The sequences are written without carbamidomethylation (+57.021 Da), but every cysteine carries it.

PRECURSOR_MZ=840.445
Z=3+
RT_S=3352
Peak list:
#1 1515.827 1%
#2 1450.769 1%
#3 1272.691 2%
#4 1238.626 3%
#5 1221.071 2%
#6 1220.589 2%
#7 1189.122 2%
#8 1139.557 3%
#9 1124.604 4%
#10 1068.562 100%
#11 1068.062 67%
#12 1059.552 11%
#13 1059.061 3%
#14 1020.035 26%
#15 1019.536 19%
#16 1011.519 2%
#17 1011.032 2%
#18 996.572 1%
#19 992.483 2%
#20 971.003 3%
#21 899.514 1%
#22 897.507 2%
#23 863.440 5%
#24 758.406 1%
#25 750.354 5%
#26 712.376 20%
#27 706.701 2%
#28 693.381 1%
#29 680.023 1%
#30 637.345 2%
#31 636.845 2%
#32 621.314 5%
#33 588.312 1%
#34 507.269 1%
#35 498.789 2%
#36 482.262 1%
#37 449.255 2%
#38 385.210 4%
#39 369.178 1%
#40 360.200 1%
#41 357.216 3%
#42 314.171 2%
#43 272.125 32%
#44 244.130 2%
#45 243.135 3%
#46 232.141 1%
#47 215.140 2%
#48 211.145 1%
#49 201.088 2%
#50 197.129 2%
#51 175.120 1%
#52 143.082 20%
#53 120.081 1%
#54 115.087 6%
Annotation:
m/z 175.120: y1 +R
m/z 232.141: y2 +G
m/z 360.200: y3 +Q
m/z 507.269: y4 +F
m/z 621.314: y5 +N
m/z 750.354: y6 +E
m/z 863.440: y7 +L
m/z 992.483: y8 +E
m/z 1139.557: y9 +F
m/z 1238.626: y10 +V
m/z 1450.769: y12 +LV
m/z 971.003: y16^2+
m/z 1019.536: y17^2+ +P
m/z 1068.062: y18^2+ +P
m/z 1124.604: y19^2+ +L
m/z 1189.122: y20^2+ +E
m/z 143.082: b2 +AA
m/z 272.125: b3 +E
m/z 385.210: b4 +L
m/z 482.262: b5 +P
m/z 1011.032: y17-NH3^2+
m/z 1059.061: y18-H2O^2+
m/z 1059.552: y18-NH3^2+
m/z 115.087: a2
m/z 244.130: a3
m/z 357.216: a4
m/z 201.088: int(AE)
m/z 211.145: int(LP)
m/z 215.140: int(EL-CO)
m/z 243.135: int(EL)
m/z 314.171: int(AEL)
m/z 120.081: imm(F)
m/z 1020.035: y17^2+ isotope
m/z 1068.562: y18^2+ isotope
Best match: AAELPPGNYRLVVFELENFQGR
Assignment confidence: near certain
Modifications: none | Chemical formula: C115H175N31O33 | Calculated monoisotopic mass: 2518.2969 Da | Share of listed intensity explained: 88% | Backbone bonds with an ion: 16 of 21 | Protein match: Beta-crystallin B1 (CRYBB1, P53674) | Protein positions: 51-72 | Taxon: Homo sapiens | Neutral mass: 2518.313 Da | Order taken from the database: G7-R10, L11-V12

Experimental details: Organism of origin: Homo sapiens. Proteolysis: trypsin. Precursors were fragmented using HCD.